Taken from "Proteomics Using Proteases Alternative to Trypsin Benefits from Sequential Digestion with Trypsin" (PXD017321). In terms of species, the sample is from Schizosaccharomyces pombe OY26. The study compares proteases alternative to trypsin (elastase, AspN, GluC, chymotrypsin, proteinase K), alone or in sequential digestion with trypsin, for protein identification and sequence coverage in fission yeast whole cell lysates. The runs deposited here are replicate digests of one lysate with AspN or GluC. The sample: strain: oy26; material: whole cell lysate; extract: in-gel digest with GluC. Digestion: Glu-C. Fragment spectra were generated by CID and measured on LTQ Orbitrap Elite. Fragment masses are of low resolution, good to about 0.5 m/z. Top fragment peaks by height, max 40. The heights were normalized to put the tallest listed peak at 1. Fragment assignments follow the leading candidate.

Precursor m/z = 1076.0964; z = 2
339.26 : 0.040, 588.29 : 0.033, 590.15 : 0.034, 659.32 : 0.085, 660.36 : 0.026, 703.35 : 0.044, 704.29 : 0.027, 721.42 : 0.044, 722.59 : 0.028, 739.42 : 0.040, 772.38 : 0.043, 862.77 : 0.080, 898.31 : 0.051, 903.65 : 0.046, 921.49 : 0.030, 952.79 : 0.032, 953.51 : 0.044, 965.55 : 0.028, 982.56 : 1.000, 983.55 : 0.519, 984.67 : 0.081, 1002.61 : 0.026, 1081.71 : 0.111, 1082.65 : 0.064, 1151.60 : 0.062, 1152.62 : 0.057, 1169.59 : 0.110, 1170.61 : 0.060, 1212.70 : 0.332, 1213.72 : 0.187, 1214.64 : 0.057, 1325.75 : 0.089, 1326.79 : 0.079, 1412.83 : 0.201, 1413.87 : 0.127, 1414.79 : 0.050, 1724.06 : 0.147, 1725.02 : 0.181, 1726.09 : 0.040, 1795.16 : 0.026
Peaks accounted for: y5 = 588.29 | y6 = 659.32 | y7 = 772.38 | y9 = 982.56 | y10 = 1081.71 | y11 = 1212.70 | y12 = 1325.75 | y13 = 1412.83 | y16 = 1724.06 | y16++ = 862.77 | y17 = 1795.16 | y17++ = 898.31 | b7 = 739.42 | b11 = 1169.59 | y9-NH3 = 965.55 | b3-H2O = 339.26 | b7-H2O = 721.42 | b9-H2O = 921.49 | b11-H2O = 1151.60 | y6 iso1 = 660.36 | y9 iso1 = 983.55 | y10 iso1 = 1082.65 | b11 iso1 = 1170.61 | y11 iso1 = 1213.72 | y12 iso1 = 1326.79 | y13 iso1 = 1413.87 | y16 iso1 = 1725.02
Best hit: EVQAPTLSIMVPLLARGLNE, 0.99
Elemental formula: C95H163N25O29S; Monoisotopic mass: 2150.1769 Da; Share of listed intensity explained: 87%; Bond coverage: 10 of 19; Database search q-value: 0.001; Measured neutral mass: 2150.178 Da; Peptide ends: one end was not made by the enzyme; Residues whose order the peaks leave open: E1-Q3, P5-L7, P12-L13, R16-E20